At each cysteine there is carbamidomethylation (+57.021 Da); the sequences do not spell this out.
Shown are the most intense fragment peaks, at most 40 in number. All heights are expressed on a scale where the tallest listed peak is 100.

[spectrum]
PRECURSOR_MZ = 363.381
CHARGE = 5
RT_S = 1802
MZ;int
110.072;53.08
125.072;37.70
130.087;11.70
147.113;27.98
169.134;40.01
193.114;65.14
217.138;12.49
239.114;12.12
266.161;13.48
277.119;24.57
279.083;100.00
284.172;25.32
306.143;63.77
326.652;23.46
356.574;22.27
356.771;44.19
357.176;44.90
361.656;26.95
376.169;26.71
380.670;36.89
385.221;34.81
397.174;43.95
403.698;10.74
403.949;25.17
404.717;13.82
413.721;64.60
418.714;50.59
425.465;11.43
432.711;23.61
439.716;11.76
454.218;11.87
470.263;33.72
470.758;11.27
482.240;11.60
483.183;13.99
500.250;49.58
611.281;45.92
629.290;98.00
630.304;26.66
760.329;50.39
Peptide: NPVHNGHALLMQ[+0.9840]DTHK [0.90]
Modified residues: deamidation on Q12
Backbone bonds with an ion: 6 of 15
Protein: Bifunctional 3'-phosphoadenosine 5'-phosphosulfate synthase 1 (PAPSS1, O43252)
Species: Homo sapiens
Neutral mass: 1811.869 Da
Fragment assignments:
| m/z | ion |
|---|---|
| 147.113 | y1 |
| 284.172 | y2 |
| 385.221 | y3 |
| 193.114 | y3²⁺ |
| 500.250 | y4 |
| 629.290 | y5 |
| 760.329 | y6 |
| 380.670 | y6²⁺ |
| 130.087 | y1-NH3 |
| 266.161 | y2-H2O |
| 482.240 | y4-H2O |
| 611.281 | y5-H2O |
| 306.143 | y5-H2O²⁺ |
| 239.114 | internal TH |
| 483.183 | internal Q[+0.9840]DTH |
| 110.072 | immonium H |

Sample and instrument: Source organism: Homo sapiens. Cleavage enzyme: trypsin. Dissociation method: HCD.